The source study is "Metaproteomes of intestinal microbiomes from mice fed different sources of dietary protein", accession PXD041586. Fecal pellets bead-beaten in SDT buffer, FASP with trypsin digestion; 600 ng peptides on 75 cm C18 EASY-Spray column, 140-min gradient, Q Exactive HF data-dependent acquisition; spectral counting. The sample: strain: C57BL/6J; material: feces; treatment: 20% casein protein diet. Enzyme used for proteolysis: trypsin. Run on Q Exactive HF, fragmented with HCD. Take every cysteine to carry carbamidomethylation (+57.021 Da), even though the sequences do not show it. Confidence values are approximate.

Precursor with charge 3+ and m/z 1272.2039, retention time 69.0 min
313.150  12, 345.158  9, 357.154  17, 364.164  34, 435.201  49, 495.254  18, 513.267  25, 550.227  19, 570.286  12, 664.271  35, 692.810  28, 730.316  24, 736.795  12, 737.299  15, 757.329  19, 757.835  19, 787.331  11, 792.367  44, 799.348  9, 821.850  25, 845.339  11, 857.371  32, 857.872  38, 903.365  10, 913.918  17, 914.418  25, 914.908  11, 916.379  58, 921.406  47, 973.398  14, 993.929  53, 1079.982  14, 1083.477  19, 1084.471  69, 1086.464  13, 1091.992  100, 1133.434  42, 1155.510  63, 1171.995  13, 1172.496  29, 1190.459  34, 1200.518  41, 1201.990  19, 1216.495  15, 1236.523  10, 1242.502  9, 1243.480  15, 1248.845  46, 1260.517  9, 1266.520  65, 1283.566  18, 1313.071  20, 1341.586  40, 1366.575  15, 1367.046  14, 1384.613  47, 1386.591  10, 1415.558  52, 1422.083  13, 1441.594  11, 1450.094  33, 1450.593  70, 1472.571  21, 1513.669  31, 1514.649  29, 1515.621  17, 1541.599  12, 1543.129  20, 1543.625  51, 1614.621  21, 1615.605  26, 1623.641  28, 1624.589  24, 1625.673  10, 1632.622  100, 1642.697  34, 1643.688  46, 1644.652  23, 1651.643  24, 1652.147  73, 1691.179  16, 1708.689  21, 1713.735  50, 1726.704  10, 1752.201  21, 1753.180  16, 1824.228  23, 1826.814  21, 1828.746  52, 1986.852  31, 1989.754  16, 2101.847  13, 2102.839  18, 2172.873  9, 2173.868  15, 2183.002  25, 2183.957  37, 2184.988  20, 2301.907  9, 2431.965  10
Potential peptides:
* APGSSLGCGEGCGPQGCPVCLAEETQAYEKNDACGK	almost certain
Modifications: only the fixed ones
Backbone bonds with an ion: 27 of 35
Explained peaks: 1632.622 b17, 1091.992 y19 2+, 1652.147 y30 2+ isotope, 1450.593 y26 2+ isotope, 1084.471 y9, 1266.520 precursor-NH3 3+, 1155.510 y10, 916.379 b10, 993.929 y17 2+, 1828.746 b19, 1415.558 b15, 1543.625 y28 2+ isotope, 1713.735 y15, 435.201 y4, 921.406 y8, 1384.613 y12, 1643.688 y14 isotope, 792.367 y7, 1133.434 b12, 1200.518 y21 2+, 1341.586 y24 2+, 857.872 y15 2+ isotope, 664.271 y6, 364.164 y3, 1190.459 b13, 1642.697 y14, 1450.094 y26 2+, 857.371 y15 2+, 1513.669 y13, 1986.852 y17, 1172.496 y20 2+ isotope, 1514.649 y27 2+, 692.810 y12 2+, 1615.605 b17-NH3, 821.850 y14 2+, 513.267 b6, 2183.002 y19, 914.418 y16 2+ isotope, 730.316 b8, 1651.643 y30 2+, 1826.814 y16, 1614.621 b17-H2O, 1472.571 b16, 1313.071 y23 2+, 1543.129 y28 2+, 757.835 y13 2+ isotope, 757.329 y13 2+, 550.227 y5, 1083.477 y19-NH3 2+, 1283.566 y11, 2102.839 b21 isotope, 495.254 b6-H2O, 913.918 y16 2+, 2173.868 b22 isotope, 973.398 b11, 2101.847 b21, 1171.995 y20 2+, 313.150 b4, 570.286 b7, 787.331 b9, 1441.594 y26-NH3 2+, 1625.673 y14-NH3, 2172.873 b22, 2301.907 b23, 345.158 internal-CLA